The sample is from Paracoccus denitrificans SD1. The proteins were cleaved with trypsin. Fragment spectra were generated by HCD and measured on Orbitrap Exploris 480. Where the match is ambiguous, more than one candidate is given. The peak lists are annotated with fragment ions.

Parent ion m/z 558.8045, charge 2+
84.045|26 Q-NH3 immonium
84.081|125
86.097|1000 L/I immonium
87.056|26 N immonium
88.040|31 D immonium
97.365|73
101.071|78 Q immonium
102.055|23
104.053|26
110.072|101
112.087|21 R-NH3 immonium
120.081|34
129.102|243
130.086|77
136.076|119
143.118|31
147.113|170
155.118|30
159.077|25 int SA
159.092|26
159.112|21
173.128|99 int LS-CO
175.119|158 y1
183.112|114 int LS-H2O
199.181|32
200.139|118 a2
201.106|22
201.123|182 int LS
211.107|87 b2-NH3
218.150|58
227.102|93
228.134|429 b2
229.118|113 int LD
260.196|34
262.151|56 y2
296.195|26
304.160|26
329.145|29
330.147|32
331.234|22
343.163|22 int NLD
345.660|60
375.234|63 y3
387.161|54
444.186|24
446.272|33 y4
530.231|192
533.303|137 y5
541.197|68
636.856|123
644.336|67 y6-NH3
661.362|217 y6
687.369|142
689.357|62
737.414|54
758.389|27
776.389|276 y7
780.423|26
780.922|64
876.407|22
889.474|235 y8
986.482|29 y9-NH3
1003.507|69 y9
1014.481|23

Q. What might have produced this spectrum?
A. LNLDQSALSR 99%

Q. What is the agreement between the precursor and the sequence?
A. Against the calculated m/z of 558.8040, the error is +0.9 ppm.

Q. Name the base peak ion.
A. The signal at m/z 86.097 corresponds to L/I immonium, namely the immonium ion of leucine or isoleucine.

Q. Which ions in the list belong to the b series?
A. b2.